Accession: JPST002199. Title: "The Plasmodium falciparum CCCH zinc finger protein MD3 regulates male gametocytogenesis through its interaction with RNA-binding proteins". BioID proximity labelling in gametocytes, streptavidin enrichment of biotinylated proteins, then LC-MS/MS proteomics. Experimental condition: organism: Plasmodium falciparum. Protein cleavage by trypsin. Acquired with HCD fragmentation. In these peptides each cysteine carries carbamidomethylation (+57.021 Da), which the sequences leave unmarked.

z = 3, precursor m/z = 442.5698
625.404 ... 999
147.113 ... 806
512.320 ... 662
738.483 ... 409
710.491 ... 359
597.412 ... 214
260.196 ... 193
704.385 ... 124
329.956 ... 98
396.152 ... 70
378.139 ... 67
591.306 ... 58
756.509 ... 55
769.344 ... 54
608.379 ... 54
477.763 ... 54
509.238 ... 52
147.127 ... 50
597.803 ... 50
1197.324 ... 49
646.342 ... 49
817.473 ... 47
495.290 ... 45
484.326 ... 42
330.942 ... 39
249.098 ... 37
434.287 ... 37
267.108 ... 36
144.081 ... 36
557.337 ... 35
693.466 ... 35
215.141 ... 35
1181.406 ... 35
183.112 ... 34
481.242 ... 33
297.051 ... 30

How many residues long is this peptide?
11 residues.

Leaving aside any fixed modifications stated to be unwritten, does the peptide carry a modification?
Negative.

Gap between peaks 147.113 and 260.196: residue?
Difference 113.083, in line with leucine or isoleucine (L/I) (residue mass 113.084).

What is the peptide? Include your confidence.
IEEHILSDELK
Confidence in the match: confident

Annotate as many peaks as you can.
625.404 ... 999 [?]
147.113 ... 806 [y(1)+]
512.320 ... 662 [?]
738.483 ... 409 [?]
710.491 ... 359 [?]
597.412 ... 214 [?]
260.196 ... 193 [y(2)+]
704.385 ... 124 [y(6)+]
329.956 ... 98 [?]
396.152 ... 70 [internal EEH]
378.139 ... 67 [internal EEH-H2O]
591.306 ... 58 [y(5)+]
756.509 ... 55 [?]
769.344 ... 54 [?]
608.379 ... 54 [?]
477.763 ... 54 [y(8)++]
509.238 ... 52 [b(4)+]
147.127 ... 50 [?]
597.803 ... 50 [y(10)-H2O++]
1197.324 ... 49 [?]
646.342 ... 49 [?]
817.473 ... 47 [y(7)+]
495.290 ... 45 [?]
484.326 ... 42 [?]
330.942 ... 39 [?]
249.098 ... 37 [?]
434.287 ... 37 [?]
267.108 ... 36 [?]
144.081 ... 36 [?]
557.337 ... 35 [?]
693.466 ... 35 [?]
215.141 ... 35 [a(2)+]
1181.406 ... 35 [?]
183.112 ... 34 [?]
481.242 ... 33 [a(4)+]
297.051 ... 30 [?]